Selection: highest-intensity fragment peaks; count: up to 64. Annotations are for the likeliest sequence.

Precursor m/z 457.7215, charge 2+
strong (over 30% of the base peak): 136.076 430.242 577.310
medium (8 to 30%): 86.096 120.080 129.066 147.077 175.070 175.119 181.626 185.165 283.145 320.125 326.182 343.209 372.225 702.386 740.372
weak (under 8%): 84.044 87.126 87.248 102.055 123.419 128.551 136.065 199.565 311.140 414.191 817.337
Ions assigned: 175.12 y1, 343.21 y3, 430.24 y4, 577.31 y5, 740.37 y6, 175.07 b2, 326.18 y3-NH3, 320.13 b3-H2O, 147.08 a2, 283.15 int. YF-CO, 311.14 int. YF, 120.08 Imm-F, 136.08 Imm-Y
Candidates, best first:
1. SSYFSPAR (confidence 0.99)
Modifications: none; Formula: C41H59N11O13; Theoretical neutral mass: 913.4294 Da; Backbone bonds with an ion: 5 of 7; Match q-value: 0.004; Measured neutral mass: 913.428 Da; Peptide ends: one end was not made by the enzyme; Stretches of unproven order: P6-A7

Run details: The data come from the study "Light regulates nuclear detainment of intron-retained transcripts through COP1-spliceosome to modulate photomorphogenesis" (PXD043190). In terms of species, the sample is from Arabidopsis thaliana. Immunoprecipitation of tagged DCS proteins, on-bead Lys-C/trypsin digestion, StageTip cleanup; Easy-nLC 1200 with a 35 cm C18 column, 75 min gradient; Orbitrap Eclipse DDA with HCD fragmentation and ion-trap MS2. Sample details: genotype: DCS3 overexpression (HA tag); treatment: immunoprecipitation bait DCS3 (HA tag). Proteolytic enzyme: trypsin. The experiment used HCD for fragmentation.